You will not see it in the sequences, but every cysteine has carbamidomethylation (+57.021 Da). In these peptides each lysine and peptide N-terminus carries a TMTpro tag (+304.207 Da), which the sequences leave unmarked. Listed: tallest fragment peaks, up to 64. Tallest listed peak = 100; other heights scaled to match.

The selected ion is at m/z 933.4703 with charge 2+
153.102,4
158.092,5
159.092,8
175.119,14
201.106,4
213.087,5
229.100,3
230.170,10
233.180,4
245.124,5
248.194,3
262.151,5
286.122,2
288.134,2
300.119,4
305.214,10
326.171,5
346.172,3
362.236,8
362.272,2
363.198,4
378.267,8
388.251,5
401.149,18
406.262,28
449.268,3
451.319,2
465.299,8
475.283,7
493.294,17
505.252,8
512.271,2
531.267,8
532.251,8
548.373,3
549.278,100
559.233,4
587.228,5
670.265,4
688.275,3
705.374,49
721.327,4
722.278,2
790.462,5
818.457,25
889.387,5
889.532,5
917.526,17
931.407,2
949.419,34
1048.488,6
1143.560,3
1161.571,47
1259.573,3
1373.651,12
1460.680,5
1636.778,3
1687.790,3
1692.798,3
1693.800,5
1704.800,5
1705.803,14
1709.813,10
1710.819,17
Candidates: {"TSPDLVPMGDWTSR": "99%"}
Chemical formula: C75[13C]7H129N19[15N]2O26S
Monoisotopic mass: 1864.9314 Da
Precursor error: -2.9 ppm
Share of listed intensity explained: 80%
Backbone bonds with an ion: 10 of 13
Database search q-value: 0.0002
Protein match: AP-2 complex subunit alpha-2 (Ap2a2, P18484)
Protein's organism: Rattus norvegicus
Measured neutral mass: 1864.926 Da
Residues whose order the peaks leave open: P3-D4, P7-M8, G9-D10
Fragment assignments:
- 175.119: y1
- 262.151: y2
- 363.198: y3
- 549.278: y4
- 721.327: y6
- 949.419: y8
- 1048.488: y9
- 1161.571: y10
- 1373.651: y12
- 1460.680: y13
- 406.262: b1
- 493.294: b2
- 705.374: b4
- 818.457: b5
- 917.526: b6
- 158.092: y1-NH3
- 245.124: y2-NH3
- 346.172: y3-NH3
- 531.267: y4-H2O
- 532.251: y4-NH3
- 931.407: y8-H2O
- 1143.560: y10-H2O
- 1259.573: y11-NH3
- 475.283: b2-H2O
- 378.267: a1
- 465.299: a2
- 790.462: a5
- 889.532: a6
- 201.106: PM-CO internal
- 213.087: PD internal
- 229.100: PM internal
- 286.122: PMG internal
- 288.134: WT internal
- 300.119: SPD internal
- 326.171: PDL internal
- 401.149: PMGD internal
- 587.228: PMGDW internal
- 688.275: PMGDWT internal
- 159.092: immonium W
- 305.214: tag ion

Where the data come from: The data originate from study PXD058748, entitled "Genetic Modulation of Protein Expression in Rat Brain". The sample material stems from Rattus norvegicus. Sample conditions: material: whole brain. Digest: trypsin. The measurements used Orbitrap Fusion as the mass spectrometer and HCD for fragmentation.